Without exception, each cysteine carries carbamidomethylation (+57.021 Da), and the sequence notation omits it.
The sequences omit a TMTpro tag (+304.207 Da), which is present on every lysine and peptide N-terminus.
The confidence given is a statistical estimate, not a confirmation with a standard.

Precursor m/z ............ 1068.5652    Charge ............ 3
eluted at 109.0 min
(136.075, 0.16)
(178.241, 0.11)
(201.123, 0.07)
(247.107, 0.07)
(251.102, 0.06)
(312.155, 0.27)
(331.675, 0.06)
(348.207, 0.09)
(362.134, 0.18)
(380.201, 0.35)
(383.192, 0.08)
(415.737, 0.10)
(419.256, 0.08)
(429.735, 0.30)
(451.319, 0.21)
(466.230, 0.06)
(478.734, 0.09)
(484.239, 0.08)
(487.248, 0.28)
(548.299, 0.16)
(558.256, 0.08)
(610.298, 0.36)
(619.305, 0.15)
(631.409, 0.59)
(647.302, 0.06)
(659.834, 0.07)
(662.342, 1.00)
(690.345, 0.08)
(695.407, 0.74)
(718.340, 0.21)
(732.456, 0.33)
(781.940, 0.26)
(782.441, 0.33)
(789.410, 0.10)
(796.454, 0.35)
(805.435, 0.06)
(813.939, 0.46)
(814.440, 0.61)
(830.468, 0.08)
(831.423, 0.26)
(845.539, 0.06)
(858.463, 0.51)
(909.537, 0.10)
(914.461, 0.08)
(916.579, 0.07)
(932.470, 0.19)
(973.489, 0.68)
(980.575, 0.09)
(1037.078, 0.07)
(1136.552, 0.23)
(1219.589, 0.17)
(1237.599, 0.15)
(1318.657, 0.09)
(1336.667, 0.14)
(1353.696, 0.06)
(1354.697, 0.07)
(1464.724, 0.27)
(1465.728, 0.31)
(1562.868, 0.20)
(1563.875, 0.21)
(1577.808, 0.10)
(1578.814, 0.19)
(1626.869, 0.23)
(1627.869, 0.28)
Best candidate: NENPVDYTVQIPPSTTYAITPM(ox)K 99%
Mods: oxidation on M22
Precursor mass error: +0.6 ppm
Share of listed intensity explained: 74%
Bonds covered: 15 of 22
Protein: Interleukin enhancer-binding factor 3 (ILF3, Q12906)
Taxon: Homo sapiens
Precursor neutral mass: 3202.674 Da
Order not shown by the fragments: P4-V5, P12-Y17, P21-M22
Peak annotations:
451.319 y1+
695.407 y3+
348.207 y3++
796.454 y4+
909.537 y5+
980.575 y6+
1626.869 y12+
813.939 y12++
419.256 b1+
548.299 b2+
662.342 b3+
858.463 b5+
973.489 b6+
1136.552 b7+
1237.599 b8+
1336.667 b9+
1464.724 b10+
1577.808 b11+
631.409 y3-CH4SO+
732.456 y4-CH4SO+
845.539 y5-CH4SO+
916.579 y6-CH4SO+
1562.868 y12-CH4SO+
781.940 y12-CH4SO++
1219.589 b8-H2O+
1318.657 b9-H2O+
830.468 a5+
201.123 internal TV
312.155 internal PVD
383.192 internal PPST
484.239 internal PPSTT
647.302 internal PPSTTY
136.075 imm. Y
782.441 y12-CH4SO++ isotope
814.440 y12++ isotope
1465.728 b10+ isotope
1563.875 y12-CH4SO+ isotope
1578.814 b11+ isotope
1627.869 y12+ isotope

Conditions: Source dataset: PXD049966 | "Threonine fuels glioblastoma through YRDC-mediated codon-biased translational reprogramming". The sample was prepared from Homo sapiens. The study asks how threonine and the tRNA t6A-modifying enzyme YRDC support elevated translation in glioblastoma stem cells. Proteomes of patient-derived glioblastoma stem cells grown in control or threonine-altered medium were compared using multiplexed TMTpro labelling. Conditions of this sample: strain: GSC456; material: glioblastoma stem cells; health: glioblastoma; fraction: 04. Digestion: trypsin. Acquisition details: instrument Orbitrap Fusion Lumos, fragmentation HCD.